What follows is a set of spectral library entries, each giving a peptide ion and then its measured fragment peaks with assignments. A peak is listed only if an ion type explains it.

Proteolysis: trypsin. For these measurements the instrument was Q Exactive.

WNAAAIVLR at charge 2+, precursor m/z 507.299
159.091=871[immonium W] 175.118=206[y1] 284.102=518[b2-NH3] 301.128=279[b2]
355.139=100[b3-NH3] 372.165=100[b3] 387.269=159[y3] 500.353=273[y4]
571.390=623[y5] 642.427=680[y6] 713.465=1000[y7] 810.479=99[y8-NH3]
827.506=697[y8]
Confidence in the match: 99%

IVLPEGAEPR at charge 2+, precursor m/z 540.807
175.118=87[y1] 185.164=473[a2] 199.107=48[PE-CO internal] 213.159=706[b2]
227.101=32[PE internal] 272.170=306[y2] 378.186=477[y7 2+] 434.728=90[y8 2+]
484.202=14[PEGAE internal] 529.270=279[y5] 658.311=163[y6] 755.365=1000[y7]
868.449=234[y8]
Confidence in the match: 99%